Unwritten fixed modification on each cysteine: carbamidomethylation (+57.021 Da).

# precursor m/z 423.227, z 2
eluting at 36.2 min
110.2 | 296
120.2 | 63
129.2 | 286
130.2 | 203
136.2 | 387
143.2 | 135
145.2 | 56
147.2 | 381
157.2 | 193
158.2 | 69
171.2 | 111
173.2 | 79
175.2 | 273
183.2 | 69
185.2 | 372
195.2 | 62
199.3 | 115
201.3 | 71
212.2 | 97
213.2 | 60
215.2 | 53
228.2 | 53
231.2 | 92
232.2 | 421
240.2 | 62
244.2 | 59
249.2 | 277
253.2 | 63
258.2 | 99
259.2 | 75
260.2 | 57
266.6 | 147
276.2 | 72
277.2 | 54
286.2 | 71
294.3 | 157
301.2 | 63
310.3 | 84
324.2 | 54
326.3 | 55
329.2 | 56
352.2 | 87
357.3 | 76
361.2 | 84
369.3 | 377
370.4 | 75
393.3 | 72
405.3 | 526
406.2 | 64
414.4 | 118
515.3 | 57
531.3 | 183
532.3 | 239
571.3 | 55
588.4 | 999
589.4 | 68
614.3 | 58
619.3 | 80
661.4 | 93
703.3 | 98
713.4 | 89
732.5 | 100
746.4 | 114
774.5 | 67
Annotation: 175.2 -> y1, 232.2 -> y2, 361.2 -> y3, 531.3 -> y5, 588.4 -> y6, 145.2 -> b2, 258.2 -> b3, 614.3 -> b7, 157.2 -> y1-H2O, 215.2 -> y2-NH3, 571.3 -> y6-NH3, 240.2 -> b3-H2O, 414.4 -> prec-H2O^2, 589.4 -> y6 M+1
Shortlist:
#1 SGIGGLEGR (very strong)
Modifications: none
Theoretical neutral mass: 844.4403 Da
Intensity explained: 29%
Bond coverage: 6 of 8
Observed mass: 844.439 Da
Residues the ladder does not order: S1-G2, G5-L6

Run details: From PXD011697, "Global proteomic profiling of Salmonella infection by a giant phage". Sample origin: Salmonella phage SPN3US. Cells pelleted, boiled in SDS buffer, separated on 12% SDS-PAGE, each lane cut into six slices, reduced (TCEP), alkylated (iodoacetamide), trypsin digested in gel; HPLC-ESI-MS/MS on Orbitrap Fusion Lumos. Cleavage enzyme: trypsin. The experiment used Orbitrap Fusion Lumos as its mass spectrometer. Fragment masses are of low resolution, good to about 0.5 m/z.